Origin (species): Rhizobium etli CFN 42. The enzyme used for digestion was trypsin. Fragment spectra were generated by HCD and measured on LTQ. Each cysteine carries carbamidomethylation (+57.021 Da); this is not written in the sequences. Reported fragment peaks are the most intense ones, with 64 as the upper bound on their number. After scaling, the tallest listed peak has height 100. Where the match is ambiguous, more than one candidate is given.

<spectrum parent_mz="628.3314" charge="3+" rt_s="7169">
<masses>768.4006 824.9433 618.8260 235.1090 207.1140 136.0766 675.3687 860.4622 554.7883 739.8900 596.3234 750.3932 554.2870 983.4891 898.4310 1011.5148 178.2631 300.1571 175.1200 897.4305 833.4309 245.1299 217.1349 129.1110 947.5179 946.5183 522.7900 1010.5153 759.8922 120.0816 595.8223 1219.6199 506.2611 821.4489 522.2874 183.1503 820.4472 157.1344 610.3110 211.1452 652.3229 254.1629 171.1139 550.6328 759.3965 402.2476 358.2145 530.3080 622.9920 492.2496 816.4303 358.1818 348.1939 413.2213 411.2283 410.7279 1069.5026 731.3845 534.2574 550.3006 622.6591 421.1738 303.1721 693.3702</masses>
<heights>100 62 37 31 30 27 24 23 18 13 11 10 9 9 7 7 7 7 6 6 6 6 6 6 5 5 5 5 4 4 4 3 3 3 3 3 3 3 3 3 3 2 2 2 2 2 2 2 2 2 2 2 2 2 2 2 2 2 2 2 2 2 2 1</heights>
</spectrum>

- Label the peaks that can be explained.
  y1 175.1200 | y5 652.3229 | y8 983.4891 | y8²⁺ 492.2496 | y10²⁺ 618.8260 | y11²⁺ 675.3687 | y12²⁺ 739.8900 | y13²⁺ 768.4006 | y14²⁺ 824.9433 | y14³⁺ 550.3006 | y15²⁺ 860.4622 | b2 235.1090 | b3 348.1939 | b5 534.2574 | y10-NH3 1219.6199 | y10-NH3²⁺ 610.3110 | y13-H2O²⁺ 759.3965 | y13-NH3²⁺ 759.8922 | y14-NH3²⁺ 816.4303 | a2 207.1140 | a5 506.2611 | p-NH3³⁺ 622.6591 | IG internal 171.1139 | IP-CO internal 183.1503 | IP internal 211.1452 | PR internal 254.1629 | IGE internal 300.1571 | Imm-F 120.0816 | Imm-Y 136.0766 | y14³⁺ iso1 550.6328 | p-NH3³⁺ iso1 622.9920

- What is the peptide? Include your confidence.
  YAIGEIPRPPHWSGFR
Est. probability: 99%
Other possibilities: none in contention
Probable co-eluting peptide: FPLM(ox)GYQGGLR (2+), giving b2 245.1299 | b3 358.2145 | y4 402.2476 | y5 530.3080 | y6 693.3702 | y7 750.3932 | y8 897.4305 | y9 1010.5153